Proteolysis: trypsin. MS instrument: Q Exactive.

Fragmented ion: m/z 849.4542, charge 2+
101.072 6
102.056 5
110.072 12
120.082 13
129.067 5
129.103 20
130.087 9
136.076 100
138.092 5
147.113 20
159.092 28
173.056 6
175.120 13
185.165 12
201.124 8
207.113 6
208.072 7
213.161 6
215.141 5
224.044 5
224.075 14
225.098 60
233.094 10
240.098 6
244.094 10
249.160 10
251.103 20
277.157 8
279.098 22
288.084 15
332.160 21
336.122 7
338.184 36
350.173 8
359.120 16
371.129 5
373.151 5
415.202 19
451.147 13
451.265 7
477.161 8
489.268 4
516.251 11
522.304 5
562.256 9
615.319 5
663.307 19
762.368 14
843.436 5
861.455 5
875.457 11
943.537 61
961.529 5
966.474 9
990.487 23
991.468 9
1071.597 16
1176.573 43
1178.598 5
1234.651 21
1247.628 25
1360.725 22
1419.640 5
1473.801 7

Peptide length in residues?
15 amino acid residues.

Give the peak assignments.
imm(Q) at 101.07, imm(E) at 102.06, imm(H) at 110.07, y1+ at 175.12, b2+ at 225.10, b3+ at 338.18, b4+ at 451.27, y4-NH3+ at 516.25, b5+ at 522.30, y11-H2O++ at 615.32, y7-H2O+ at 843.44, y7+ at 861.46, y8+ at 990.49, y11+ at 1247.63, y12+ at 1360.73, y13+ at 1473.80

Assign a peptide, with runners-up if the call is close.
SHILASVEQSLMNLR (prob. 0.99)

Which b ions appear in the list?
b2, b3, b4 and b5.

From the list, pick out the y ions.
y1, y7, y8, y11, y12 and y13.

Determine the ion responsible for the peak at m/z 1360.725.
The m/z 1360.725 peak is y12+, meaning the last 12 residues (LASVEQSLMNLR), charge 1+.